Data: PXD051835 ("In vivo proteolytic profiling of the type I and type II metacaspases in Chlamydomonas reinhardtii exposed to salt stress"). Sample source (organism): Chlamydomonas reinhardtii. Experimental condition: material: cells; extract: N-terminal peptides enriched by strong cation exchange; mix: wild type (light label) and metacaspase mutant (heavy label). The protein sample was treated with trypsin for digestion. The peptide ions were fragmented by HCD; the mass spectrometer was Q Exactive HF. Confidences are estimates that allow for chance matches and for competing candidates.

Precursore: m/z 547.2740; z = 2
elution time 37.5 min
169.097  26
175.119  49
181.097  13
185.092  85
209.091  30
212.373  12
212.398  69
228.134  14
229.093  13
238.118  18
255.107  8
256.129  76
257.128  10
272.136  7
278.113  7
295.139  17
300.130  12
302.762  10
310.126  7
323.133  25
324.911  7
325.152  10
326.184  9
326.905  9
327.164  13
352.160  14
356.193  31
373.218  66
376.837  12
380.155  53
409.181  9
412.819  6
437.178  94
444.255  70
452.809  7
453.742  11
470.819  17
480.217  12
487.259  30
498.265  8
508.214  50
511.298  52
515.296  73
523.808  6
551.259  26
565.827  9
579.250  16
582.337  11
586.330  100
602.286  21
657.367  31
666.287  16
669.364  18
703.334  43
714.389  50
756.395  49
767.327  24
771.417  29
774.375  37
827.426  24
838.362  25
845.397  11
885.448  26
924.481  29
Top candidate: (-17.03)-QPGGGGAAAAPTR (99%)
Mods: cyclisation to pyroglutamate on the N-terminus | Calculated mass: 1092.5312 Da | Error: +2.0 ppm | Protein match: Uncharacterized protein (CHLRE_04g213350v5, A0A2K3DTW4)
Fragment annotation:
y1	175.12
y3	373.22
y4	444.26
y5	515.30
y6	586.33
y7	657.37
y8	714.39
y9	771.42
y11	885.45
b2	209.09
b4	323.13
b5	380.16
b6	437.18
b7	508.21
b8	579.25
y3-NH3	356.19
y5-NH3	498.27
a2	181.10
a3	238.12
a4	295.14
a5	352.16
a6	409.18
a7	480.22
a8	551.26
internal AP	169.10
internal GGGG	229.09